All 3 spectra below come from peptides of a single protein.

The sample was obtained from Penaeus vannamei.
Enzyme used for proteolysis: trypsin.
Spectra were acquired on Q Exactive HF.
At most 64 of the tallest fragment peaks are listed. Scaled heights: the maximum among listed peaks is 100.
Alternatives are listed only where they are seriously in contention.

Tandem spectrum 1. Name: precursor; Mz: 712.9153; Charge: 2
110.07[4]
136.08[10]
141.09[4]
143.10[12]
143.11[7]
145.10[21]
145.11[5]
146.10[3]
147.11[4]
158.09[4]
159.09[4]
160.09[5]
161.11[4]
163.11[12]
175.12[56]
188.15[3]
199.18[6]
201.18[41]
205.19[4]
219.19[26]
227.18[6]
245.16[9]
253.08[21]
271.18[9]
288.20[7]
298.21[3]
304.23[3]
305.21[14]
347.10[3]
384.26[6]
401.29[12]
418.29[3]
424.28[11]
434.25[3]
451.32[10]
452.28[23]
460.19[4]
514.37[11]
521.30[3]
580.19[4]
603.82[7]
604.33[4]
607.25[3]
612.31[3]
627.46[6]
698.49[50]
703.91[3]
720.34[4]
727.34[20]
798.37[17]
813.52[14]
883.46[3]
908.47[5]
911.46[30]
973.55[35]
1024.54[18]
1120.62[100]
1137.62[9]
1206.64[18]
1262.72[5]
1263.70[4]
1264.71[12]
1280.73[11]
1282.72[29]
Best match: (itraq8)-FC(cam)DALILIR
Est. probability: 99%
Not ruled out: none in contention
Peaks accounted for: y1 175.12, y6 698.49, y8 973.55, b5 911.46, b1 452.28, b3 727.34, b6 1024.54, b4 798.37, y7 813.52, y3 401.29, y4 514.37, a1 424.28, y2-NH3 271.18, b7 1137.62, y2 288.20, y3-NH3 384.26, internal LI 227.18, y5 627.46, internal LI-CO 199.18, y1-NH3 158.09, internal C(cam)DAL 460.19, b2 612.31, a5 883.46, internal ALI 298.21, internal C(cam)DA 347.10, prec-H2O(2+) 703.91

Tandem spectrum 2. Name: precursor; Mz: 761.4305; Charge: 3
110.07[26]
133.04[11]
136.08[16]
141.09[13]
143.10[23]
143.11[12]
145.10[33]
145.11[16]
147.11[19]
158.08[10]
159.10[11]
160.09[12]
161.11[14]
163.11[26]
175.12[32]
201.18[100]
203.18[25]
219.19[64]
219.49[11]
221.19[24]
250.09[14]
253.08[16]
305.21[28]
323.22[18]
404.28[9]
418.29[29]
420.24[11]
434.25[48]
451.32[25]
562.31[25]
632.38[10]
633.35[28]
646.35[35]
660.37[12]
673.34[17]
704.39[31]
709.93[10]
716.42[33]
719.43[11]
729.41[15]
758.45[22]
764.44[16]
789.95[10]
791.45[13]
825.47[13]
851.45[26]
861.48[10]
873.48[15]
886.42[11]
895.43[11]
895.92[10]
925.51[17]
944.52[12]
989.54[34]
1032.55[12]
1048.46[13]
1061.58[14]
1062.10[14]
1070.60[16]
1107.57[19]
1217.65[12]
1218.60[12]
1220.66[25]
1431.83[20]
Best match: (itraq8)-EQAAFPAPFVRPESK(itraq8)
Est. probability: 99%
Not ruled out: none in contention
Peaks accounted for: b1 434.25, y10(2+) 716.42, b4 704.39, b3 633.35, b5 851.45, b2 562.31, y1 451.32, y10 1431.83, y4 764.44, y12(2+) 825.47, y11(2+) 789.95, y8(2+) 632.38

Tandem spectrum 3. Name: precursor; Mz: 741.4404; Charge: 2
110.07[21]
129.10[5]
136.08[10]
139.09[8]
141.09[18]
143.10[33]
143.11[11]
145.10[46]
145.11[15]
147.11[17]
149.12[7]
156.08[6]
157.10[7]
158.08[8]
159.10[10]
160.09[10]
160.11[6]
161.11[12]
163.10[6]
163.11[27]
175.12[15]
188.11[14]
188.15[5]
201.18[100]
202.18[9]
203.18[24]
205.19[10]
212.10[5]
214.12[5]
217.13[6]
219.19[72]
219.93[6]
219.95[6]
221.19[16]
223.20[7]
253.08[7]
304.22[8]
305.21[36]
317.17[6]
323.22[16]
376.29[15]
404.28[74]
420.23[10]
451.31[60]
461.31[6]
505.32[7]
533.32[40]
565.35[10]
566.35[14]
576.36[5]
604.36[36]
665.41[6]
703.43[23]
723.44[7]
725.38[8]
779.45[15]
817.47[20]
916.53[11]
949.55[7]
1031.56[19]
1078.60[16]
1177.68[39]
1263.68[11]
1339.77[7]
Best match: (itraq8)-VEAVNVDK(itraq8)
Est. probability: 99%
Not ruled out: none in contention
Peaks accounted for: b1 404.28, y1 451.31, b2 533.32, tag ion 305.21, b3 604.36, b4 703.43, b5 817.47, b7 1031.56, y7 1078.60, a1 376.29, y4 779.45, y2 566.35, b6 916.53, a2 505.32, y6 949.55, y3 665.41, a3 576.36

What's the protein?
Glycine cleavage system P protein (C7M84_016558, A0A3R7MMD6).

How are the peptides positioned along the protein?
VEAVNVDK (734-741), FCDALILIR (990-998), EQAAFPAPFVRPESK (1038-1052).

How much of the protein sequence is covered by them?
Covered: 32 of 1085 residues = 3%.